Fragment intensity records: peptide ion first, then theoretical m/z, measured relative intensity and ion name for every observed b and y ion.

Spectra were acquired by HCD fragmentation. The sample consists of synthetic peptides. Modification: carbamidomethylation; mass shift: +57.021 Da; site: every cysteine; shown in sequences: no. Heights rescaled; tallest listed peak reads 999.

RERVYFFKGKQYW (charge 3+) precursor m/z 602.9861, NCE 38
205.097   999 y1; 221.630   155 b3^2; 271.164   18 b4^2;
286.151   97 b2; 352.696   72 b5^2; 368.160   362 y2;
426.230   114 b6^2; 442.252   33 b3; 499.764   184 b7^2;
563.811   447 b8^2; 592.322   245 b9^2; 656.370   949 b10^2;
683.353   34 y10^2; 704.384   29 b5; 720.399   379 b11^2;
801.931   65 b12^2; 809.430   35 y6; 851.452   27 b6;
956.499   51 y7; 998.521   88 b7; 1183.637   56 b9

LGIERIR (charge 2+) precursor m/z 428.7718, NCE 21
171.113   489 b2; 175.119   999 y1; 284.197   122 b3;
288.203   194 y2; 343.719   223 y5^2; 372.230   429 y6^2;
413.239   243 b4; 444.304   319 y3; 569.341   279 b5;
573.347   165 y4; 682.425   738 b6; 743.452   89 y6

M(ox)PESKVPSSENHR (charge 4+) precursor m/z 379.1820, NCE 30
156.593   27 y2^2; 175.119   209 y1; 213.614   84 y3^2;
245.095   53 b2; 276.132   484 y7^3; 312.178   139 y2;
321.651   147 y5^2; 365.167   419 y6^2; 374.138   54 b3;
413.694   999 y7^2; 426.221   271 y3; 456.229   23 y12^3;
461.170   51 b4; 463.228   21 y8^2; 555.263   172 y4;
589.265   73 b5; 642.295   480 y5; 729.327   925 y6;
826.380   219 y7